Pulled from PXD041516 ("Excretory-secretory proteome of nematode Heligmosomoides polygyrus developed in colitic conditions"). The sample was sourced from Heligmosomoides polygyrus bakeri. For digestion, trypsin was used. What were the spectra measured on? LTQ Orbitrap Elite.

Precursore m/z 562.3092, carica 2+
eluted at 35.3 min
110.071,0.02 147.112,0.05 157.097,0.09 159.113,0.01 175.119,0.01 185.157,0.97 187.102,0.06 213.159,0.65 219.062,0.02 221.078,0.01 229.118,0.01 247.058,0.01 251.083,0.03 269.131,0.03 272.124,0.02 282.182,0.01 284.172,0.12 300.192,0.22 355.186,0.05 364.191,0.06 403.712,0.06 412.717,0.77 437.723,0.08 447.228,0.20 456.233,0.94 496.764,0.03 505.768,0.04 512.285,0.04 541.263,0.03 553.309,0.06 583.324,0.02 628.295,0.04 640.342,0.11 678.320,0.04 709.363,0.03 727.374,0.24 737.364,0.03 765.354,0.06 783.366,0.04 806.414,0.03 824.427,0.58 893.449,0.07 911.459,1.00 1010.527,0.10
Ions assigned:
147.11: y1
284.17: y2
512.29: y4
583.32: y5
640.34: y6
727.37: y7
364.19: y7^2
824.43: y8
412.72: y8^2
911.46: y9
456.23: y9^2
1010.53: y10
505.77: y10^2
213.16: b2
300.19: b3
709.36: y7-H2O
355.19: y7-H2O^2
806.41: y8-H2O
403.71: y8-H2O^2
893.45: y9-H2O
447.23: y9-H2O^2
496.76: y10-H2O^2
282.18: b3-H2O
553.31: prec-H2O^2
229.12: internal-VE
272.12: internal-SPS
541.26: internal-PSGAVE
110.07: Imm-H
Peptide call: IVSPSGAVEHK
Conf.: firm, 99%
Other possibilities: none close
Mods: none; Monoisotopic mass: 1122.6033 Da; Precursor error: +0.5 ppm; Explained intensity: 79%; Bonds covered: 9 of 10